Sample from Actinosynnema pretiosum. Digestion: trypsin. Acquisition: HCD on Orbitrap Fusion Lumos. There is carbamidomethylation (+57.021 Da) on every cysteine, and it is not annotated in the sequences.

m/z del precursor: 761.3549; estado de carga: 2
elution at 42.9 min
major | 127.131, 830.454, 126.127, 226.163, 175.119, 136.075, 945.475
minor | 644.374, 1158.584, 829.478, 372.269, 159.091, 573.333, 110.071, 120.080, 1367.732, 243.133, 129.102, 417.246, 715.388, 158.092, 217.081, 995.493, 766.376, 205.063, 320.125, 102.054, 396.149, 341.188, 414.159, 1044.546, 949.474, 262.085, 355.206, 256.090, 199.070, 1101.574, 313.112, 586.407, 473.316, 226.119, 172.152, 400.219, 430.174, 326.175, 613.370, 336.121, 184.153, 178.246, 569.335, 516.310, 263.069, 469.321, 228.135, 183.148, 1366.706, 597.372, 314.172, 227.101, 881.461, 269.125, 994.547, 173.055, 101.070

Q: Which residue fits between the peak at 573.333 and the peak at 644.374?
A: The spacing comes out at 71.041. That corresponds to alanine (A), residue mass 71.037.

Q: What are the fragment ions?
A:
ion	m/z
Imm-E	102.054
y1-NH3	158.092
Imm-W	159.091
y1	175.119
b2-H2O	199.070
b2	217.081
int(AGV)	228.135
int(M(+15.99)GG)	262.085
a3	336.121
y3-NH3	400.219
b5-CH4SO	414.159
y3	417.246
int(DWAG)	430.174
y4	516.310
y5	573.333
y6	644.374
y7	830.454
y8	945.475
y9	1044.546
y10	1101.574
y11	1158.584

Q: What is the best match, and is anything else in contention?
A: TDM(+15.99)GGVDWAGVLER, 0.99

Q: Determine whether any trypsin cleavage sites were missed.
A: It has none.